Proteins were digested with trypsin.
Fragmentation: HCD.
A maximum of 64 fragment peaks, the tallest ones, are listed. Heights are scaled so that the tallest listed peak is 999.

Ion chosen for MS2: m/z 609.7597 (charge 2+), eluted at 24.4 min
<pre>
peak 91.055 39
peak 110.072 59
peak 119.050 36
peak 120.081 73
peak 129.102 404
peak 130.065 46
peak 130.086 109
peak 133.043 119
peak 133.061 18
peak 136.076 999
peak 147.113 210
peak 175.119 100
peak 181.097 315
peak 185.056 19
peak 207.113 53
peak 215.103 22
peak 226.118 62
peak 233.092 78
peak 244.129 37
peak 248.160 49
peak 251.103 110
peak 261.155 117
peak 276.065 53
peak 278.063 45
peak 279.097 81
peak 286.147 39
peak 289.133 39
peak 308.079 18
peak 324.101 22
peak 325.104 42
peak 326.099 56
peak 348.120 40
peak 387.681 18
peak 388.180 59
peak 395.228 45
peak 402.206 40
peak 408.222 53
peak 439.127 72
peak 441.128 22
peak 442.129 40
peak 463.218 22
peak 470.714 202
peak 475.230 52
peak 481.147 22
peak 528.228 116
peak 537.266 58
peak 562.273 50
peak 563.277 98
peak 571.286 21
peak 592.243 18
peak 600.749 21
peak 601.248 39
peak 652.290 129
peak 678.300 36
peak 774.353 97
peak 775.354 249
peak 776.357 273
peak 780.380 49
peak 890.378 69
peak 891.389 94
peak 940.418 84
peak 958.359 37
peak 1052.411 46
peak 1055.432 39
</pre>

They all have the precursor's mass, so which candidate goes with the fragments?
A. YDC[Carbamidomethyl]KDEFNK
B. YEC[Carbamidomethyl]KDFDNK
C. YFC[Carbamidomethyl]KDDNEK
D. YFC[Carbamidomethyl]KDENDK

Option A. The b and y ions that match come to 12 for A, 5 for B, 3 for C and 3 for D.

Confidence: almost certain, 99%
Fragment ions:
y1 147.113
y2 261.155
y3 408.222
y4 537.266
y5 652.290
y6 780.380
y7 940.418
y7²⁺ 470.714
y8²⁺ 528.228
b2 279.097
b3 439.127
b7 958.359
y1-H2O 129.102
y1-NH3 130.086
y2-NH3 244.129
a2 251.103
precursor-H2O²⁺ 600.749
precursor-NH3²⁺ 601.248
int DC[Carbamidomethyl] 276.065
int C[Carbamidomethyl]K 289.133
imm. F 120.081
imm. C(cam) 133.043
imm. Y 136.076